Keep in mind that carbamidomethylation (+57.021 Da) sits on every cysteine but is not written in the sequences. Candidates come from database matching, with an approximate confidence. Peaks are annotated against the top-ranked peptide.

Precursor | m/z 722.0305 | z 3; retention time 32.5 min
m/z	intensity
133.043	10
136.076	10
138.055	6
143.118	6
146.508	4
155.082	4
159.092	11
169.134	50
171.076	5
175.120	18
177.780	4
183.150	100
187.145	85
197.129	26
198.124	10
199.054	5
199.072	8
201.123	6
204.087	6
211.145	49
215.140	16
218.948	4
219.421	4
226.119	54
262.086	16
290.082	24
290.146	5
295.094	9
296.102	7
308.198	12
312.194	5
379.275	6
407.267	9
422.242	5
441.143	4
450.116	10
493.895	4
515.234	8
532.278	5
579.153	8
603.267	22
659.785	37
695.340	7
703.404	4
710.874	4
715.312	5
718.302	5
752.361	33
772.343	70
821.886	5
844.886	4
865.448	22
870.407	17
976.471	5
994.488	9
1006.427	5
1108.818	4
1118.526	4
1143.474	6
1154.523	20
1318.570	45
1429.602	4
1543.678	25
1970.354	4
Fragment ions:
175.120 y1 +R
603.267 y5
718.302 y6 +D
1006.427 y8 +CK
1318.570 y11 +PNT
659.785 y11²⁺
1543.678 y13 +PQ
772.343 y13²⁺
821.886 y14²⁺ +V
870.407 y15²⁺ +P
215.140 b2 +TI
312.194 b3 +P
1429.602 y12-NH3
715.312 y12-NH3²⁺
197.129 b2-H2O
407.267 b4-H2O
187.145 a2
308.198 int. PLP
422.242 int. PVPQ
133.043 C(cam) immonium
Best hit: TIPLPVPQPNTCKDNGPCR [firm, 99%]
PTMs: only the fixed ones
Molecular formula: C91H150N28O29S2
Calculated mass: 2163.0565 Da
Bond coverage: 10 of 18
Protein: Fibulin-2 (Fbln2, P37889)
Protein's organism: Mus musculus
Peptide ends: one end was not made by the enzyme
Order taken from the database: T1-I2, P7-Q8, P9-T11, C12-K13, N15-C18

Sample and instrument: The biological material was derived from Mus musculus. Conditioned serum-free medium (acetone precipitated) or decellularized ECM (urea scraped); reduced with TCEP, alkylated with iodoacetamide, trypsin digested, C18 ZipTip desalted; nanoLC C18 90 min gradient, Q Exactive Plus, positive mode, top-10 HCD DDA. The digesting enzyme was trypsin. Frag. method: HCD.